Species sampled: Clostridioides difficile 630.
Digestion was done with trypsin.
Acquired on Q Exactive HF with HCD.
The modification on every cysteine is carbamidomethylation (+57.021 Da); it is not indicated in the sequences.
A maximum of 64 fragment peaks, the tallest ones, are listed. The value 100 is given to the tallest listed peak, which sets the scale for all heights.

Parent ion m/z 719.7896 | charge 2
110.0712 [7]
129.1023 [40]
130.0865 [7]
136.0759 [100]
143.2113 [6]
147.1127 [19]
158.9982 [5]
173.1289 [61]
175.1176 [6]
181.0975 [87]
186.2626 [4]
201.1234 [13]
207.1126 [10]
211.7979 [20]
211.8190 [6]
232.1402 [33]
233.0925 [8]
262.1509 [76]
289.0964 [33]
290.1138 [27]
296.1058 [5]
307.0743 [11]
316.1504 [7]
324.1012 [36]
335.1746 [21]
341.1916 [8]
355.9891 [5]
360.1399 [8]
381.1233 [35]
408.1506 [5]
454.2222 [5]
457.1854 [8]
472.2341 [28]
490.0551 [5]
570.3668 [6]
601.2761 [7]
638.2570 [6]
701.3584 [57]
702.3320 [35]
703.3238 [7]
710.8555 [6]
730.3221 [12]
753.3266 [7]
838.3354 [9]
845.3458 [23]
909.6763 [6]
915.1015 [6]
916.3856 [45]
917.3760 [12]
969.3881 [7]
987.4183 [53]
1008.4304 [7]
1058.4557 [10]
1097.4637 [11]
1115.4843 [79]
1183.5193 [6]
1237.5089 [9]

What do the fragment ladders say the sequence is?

The precursor m/z of 719.7896 at charge 2+ translates to a neutral mass of 1437.565 Da.

We read the y series from the C-terminus, starting from water plus a proton (19.018):
y1 147.1127: +128.0949 = K
y3 335.1746: +188.0619 = a gap that could be G + M, or S + T
y4 472.2341: +137.0595 = H
y5 601.2761: +129.0420 = E
y6 730.3221: +129.0460 = E
y7 845.3458: +115.0237 = D
y8 916.3856: +71.0398 = A
y9 987.4183: +71.0327 = A
y10 1058.4557: +71.0374 = A
y11 1115.4843: +57.0286 = G
Step from the final y ion to the whole peptide (MH+): 323.09 = a gap that could be C(+57.02) + Y

b series read N-terminus first; origin at a proton (1.007):
b2 324.1012: +323.0939 = a gap that could be C(+57.02) + Y
b3 381.1233: +57.0221 = G

That gives {323.0939}GAAADEEH{188.0619}K; these steps do not settle the rest.

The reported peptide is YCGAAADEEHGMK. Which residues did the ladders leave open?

YC[Carbamidomethyl] weighs 323.094, for the gap of 323.0939.
GM weighs 188.062, for the gap of 188.0619.
Peptide mass: 1437.565 Da (calculated).

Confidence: confident
Fragment matches:
- 110.07: Imm-H
- 129.10: y1-H2O
- 130.09: y1-NH3
- 136.08: Imm-Y
- 147.11: y1
- 289.10: internal CGA
- 296.11: a2
- 324.10: b2
- 335.17: y3
- 381.12: b3
- 454.22: y4-H2O
- 472.23: y4
- 601.28: y5
- 638.26: y12++
- 730.32: y6
- 845.35: y7
- 916.39: y8
- 987.42: y9
- 1058.46: y10
- 1097.46: y11-H2O
- 1115.48: y11